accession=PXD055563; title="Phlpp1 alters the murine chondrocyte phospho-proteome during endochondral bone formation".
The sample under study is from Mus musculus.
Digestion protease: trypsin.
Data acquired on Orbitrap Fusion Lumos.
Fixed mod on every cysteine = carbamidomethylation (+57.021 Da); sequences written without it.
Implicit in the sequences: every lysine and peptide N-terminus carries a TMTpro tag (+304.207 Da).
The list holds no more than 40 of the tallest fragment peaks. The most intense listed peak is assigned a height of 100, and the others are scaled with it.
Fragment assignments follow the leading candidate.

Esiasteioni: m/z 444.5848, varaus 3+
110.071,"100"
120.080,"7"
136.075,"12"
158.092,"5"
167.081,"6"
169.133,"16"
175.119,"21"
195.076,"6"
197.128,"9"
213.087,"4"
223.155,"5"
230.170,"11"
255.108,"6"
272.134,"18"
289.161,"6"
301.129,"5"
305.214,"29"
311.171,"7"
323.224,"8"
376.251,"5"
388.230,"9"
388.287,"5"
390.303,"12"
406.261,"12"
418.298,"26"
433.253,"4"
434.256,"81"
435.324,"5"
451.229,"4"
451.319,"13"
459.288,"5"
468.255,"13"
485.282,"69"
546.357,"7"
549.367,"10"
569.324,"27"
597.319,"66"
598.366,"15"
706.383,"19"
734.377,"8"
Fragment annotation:
* 175.12 = y1 +R
* 289.16 = y2 +N
* 388.23 = y3 +V
* 485.28 = y4 +P
* 598.37 = y5 +L
* 434.26 = b1 +E
* 597.32 = b2 +Y
* 734.38 = b3 +H
* 158.09 = y1-NH3
* 272.13 = y2-NH3
* 468.26 = y4-NH3
* 406.26 = a1
* 569.32 = a2
* 706.38 = a3
* 169.13 = int PV-CO
* 197.13 = int PV
* 301.13 = int YH
* 311.17 = int PVN
* 110.07 = imm(H)
* 136.08 = imm(Y)
* 305.21 = tag ion
Peptide: EYHLPVNR
Probability: 99%
Monoisotopic mass: 1330.7318 Da; From protein: Galactose mutarotase (Galm, Q8K157); Organism: Mus musculus; Observed mass: 1330.733 Da; Order taken from the database: none